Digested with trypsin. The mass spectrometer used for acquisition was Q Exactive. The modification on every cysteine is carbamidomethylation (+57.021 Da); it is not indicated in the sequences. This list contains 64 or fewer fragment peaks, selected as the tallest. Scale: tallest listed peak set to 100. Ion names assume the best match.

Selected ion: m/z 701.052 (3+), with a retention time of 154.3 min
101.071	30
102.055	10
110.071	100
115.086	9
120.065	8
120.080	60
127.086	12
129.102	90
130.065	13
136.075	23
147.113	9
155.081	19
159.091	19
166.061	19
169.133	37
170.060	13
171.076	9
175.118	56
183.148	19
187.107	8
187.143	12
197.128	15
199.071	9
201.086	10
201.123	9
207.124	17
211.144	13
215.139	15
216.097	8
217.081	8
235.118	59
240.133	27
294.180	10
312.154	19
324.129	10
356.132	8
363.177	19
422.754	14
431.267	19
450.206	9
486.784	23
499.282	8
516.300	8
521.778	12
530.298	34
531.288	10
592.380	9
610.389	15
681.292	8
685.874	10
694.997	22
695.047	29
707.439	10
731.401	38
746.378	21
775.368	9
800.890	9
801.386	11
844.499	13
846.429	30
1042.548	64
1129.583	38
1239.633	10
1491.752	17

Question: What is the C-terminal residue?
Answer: R (arginine).

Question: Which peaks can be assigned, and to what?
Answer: imm(H) at 110.071 | y9 at 1042.548 | internal PH at 235.118 | y1 at 175.118 | y10 at 1129.583 | y6 at 731.401 | internal PV-28 at 169.133 | b10(2+) at 530.298 | y7 at 846.429 | imm(Q) at 101.071 | prec-18(3+) at 695.047 | b9(2+) at 486.784 | y13(2+) at 746.378 | internal PL-28 at 183.148 | internal PVD at 312.154 | internal GP at 155.081 | internal PHQ at 363.177 | internal PH-28 at 207.124 | y13 at 1491.752 | internal LT at 215.139 | internal PV at 197.128 | b6 at 610.389 | b8(2+) at 422.754 | b8 at 844.499 | internal PL at 211.144 | internal GP-28 at 127.086 | internal LT-28 at 187.143 | y9(2+) at 521.778 | y4 at 531.288 | y11-18 at 1239.633 | b7 at 707.439 | b13(2+) at 685.874 | internal PHQS at 450.206 | b6-18 at 592.380 | internal TV at 201.123 | internal DT-18 at 199.071 | internal DT at 217.081 | internal QS at 216.097

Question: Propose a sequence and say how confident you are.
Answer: KGPLTIPHQSPVDTVQLDR
Posterior probability: 99%

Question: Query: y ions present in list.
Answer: y1, y4, y6, y7, y9, y10 and y13.

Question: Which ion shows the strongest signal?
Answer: Ion imm(H) is the peak at m/z 110.071: the immonium ion of histidine.

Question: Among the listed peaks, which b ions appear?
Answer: b6, b7, b8, b9, b10 and b13.